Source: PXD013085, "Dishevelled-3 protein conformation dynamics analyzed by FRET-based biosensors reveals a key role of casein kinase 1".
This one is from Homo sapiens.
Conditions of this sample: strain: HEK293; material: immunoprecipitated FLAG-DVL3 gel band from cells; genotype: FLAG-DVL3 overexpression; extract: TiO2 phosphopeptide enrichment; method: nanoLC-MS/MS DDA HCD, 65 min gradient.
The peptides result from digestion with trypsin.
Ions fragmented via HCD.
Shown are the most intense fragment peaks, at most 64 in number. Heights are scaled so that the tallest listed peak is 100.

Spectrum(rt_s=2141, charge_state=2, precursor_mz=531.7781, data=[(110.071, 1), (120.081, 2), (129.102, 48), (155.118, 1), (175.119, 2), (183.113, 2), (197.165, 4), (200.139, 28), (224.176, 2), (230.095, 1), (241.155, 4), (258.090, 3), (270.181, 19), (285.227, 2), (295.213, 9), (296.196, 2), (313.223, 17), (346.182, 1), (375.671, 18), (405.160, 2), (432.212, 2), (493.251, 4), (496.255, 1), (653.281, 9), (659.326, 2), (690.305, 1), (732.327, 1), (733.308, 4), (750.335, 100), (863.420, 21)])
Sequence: AKLPC[Carbamidomethyl]FNGR (prob. 0.99)
PTMs: carbamidomethylation on C5 | Elemental formula: C46H75N15O12S | Calculated mass: 1061.5440 Da | Precursor error: -2.2 ppm | Intensity explained: 74% | Backbone bonds with an ion: 7 of 8 | Observed mass: 1061.542 Da | Order taken from the database: N7-G8
Interpreted peaks:
- 120.08: F immonium
- 175.12: y1
- 183.11: b2-NH3
- 200.14: b2
- 230.10: int. PC[Carbamidomethyl]-CO
- 258.09: int. PC[Carbamidomethyl]
- 285.23: a3
- 295.21: b3-H2O
- 296.20: b3-NH3
- 313.22: b3
- 346.18: y3
- 375.67: y6(2+)
- 405.16: int. PC[Carbamidomethyl]F
- 432.21: y7(2+)
- 493.25: y4
- 496.26: y8(2+)
- 653.28: y5
- 733.31: y6-NH3
- 750.34: y6
- 863.42: y7